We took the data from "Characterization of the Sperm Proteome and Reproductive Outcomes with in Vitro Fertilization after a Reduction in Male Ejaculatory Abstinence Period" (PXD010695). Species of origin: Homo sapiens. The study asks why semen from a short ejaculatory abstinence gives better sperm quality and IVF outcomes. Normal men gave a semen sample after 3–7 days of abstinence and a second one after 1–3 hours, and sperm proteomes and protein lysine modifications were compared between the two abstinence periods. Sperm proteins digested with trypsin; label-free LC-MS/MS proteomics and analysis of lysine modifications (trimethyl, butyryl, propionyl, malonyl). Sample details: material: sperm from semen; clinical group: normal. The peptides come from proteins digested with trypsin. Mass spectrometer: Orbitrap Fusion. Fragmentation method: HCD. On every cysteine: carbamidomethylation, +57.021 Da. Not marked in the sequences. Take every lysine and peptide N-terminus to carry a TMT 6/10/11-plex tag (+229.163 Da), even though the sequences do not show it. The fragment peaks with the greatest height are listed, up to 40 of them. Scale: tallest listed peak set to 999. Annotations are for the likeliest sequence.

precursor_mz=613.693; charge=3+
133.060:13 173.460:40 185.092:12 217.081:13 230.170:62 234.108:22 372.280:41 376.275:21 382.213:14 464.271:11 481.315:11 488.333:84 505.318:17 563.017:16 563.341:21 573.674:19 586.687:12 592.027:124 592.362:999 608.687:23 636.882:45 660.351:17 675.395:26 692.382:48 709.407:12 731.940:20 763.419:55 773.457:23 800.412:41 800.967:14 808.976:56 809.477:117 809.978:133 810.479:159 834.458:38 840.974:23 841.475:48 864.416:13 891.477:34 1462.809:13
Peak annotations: 376.275 (y1 +K), 505.318 (y2 +E), 488.333 (y4(2+) +KL), 675.395 (y7(2+) +MQD), 731.940 (y8(2+) +I), 864.416 (b5), 800.412 (b5-CH4SO), 592.362 (precursor-CH4SO(3+)), 230.170 (cleaved tag)
Peptide: M(ox)IMQDKLEK
Chance of being right: 90%
PTMs: oxidation on M1
Calculated monoisotopic mass: 1838.0614 Da
Matched intensity: 51%
Cleavages seen: 5 of 8
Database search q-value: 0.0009
Precursor neutral mass: 1838.057 Da
Order taken from the database: M3-D5, K6-L7